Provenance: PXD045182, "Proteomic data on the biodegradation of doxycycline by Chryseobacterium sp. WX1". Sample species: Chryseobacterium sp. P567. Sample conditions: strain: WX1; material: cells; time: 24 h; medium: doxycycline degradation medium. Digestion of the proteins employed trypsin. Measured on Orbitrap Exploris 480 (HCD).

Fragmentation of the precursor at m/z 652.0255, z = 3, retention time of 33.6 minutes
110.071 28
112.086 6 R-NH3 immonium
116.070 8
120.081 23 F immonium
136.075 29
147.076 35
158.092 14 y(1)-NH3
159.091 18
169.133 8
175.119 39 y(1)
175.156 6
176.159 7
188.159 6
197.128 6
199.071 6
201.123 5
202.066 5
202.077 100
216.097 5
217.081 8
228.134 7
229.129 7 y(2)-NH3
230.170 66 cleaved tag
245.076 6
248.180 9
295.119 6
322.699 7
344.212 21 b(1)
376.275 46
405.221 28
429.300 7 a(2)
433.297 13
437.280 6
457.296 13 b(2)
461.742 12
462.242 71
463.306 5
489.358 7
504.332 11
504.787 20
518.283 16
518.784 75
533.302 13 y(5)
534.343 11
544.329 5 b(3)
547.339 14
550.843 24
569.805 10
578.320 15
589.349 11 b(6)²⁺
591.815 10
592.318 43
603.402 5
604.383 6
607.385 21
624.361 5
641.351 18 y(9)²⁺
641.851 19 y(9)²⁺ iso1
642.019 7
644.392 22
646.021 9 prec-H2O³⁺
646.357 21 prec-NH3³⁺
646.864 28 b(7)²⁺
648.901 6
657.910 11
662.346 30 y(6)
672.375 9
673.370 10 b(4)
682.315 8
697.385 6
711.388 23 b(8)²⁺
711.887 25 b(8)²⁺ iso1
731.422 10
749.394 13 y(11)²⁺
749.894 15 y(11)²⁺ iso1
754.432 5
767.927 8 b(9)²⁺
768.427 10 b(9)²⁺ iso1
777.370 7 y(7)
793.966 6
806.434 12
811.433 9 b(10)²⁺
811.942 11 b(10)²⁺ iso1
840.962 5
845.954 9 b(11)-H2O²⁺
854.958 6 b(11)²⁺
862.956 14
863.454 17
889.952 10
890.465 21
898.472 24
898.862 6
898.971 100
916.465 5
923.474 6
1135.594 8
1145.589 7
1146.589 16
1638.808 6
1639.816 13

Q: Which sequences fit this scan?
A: [+229.1629]-NISEFK[+229.1629]DEISSAR
P(correct): 0.99

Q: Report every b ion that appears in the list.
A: b1, b2, b3, b4, b6, b7, b8, b9, b10 and b11.

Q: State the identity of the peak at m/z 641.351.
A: m/z 641.351 is identified as y(9)²⁺, representing the last 9 residues (FKDEISSAR), charge 2+.

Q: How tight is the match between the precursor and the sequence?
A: The theoretical value, m/z 652.0264, yields a relative error of -1.3 ppm.

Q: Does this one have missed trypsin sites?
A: 1 left uncut: after K6.